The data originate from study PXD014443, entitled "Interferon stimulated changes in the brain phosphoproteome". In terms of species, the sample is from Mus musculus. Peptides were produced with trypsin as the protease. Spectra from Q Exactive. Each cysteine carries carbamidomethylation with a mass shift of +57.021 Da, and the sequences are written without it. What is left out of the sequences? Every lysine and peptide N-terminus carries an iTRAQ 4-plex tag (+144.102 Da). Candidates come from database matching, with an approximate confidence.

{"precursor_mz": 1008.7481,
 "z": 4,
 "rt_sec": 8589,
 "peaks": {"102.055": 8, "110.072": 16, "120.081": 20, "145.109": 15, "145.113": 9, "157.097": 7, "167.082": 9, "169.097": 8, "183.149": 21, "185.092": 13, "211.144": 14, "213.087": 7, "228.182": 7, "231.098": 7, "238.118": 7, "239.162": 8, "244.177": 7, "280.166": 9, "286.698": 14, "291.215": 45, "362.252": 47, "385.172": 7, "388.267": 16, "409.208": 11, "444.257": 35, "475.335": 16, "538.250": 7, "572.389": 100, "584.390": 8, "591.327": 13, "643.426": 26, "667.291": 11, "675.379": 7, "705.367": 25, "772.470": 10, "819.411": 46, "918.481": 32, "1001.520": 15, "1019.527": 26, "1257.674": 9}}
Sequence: VAEFNNVTPLSEEEVTSVKDMS(ph)PSAETEAPLAK, low; alternatively VAEFNNVTPLS(ph)EEEVTSVKDMSPSAETEAPLAK, very low; alternatively VAEFNNVTPLSEEEVTS(ph)VKDMSPSAETEAPLAK, very low; alternatively VAEFNNVTPLSEEEVT(ph)SVKDMSPSAETEAPLAK, very low
Positional isomers that this scan does not fully resolve.
Neutral mass: 4030.963 Da
Assignments for the first candidate:
102.055  Imm-E
120.081  Imm-F
145.109  tag ion
157.097  internal PS-CO
167.082  internal PS-H2O
169.097  internal AP
183.149  internal PL-CO
185.092  internal PS
211.144  internal PL
213.087  internal ET-H2O
231.098  internal ET
244.177  b1
286.698  y4 2+
291.215  y1
362.252  y2
385.172  internal PSAE
444.257  b3
475.335  y3
572.389  y4
591.327  b4
643.426  y5
705.367  b5
772.470  y6
819.411  b6
918.481  b7
1001.520  b8-H2O
1019.527  b8
1257.674  y11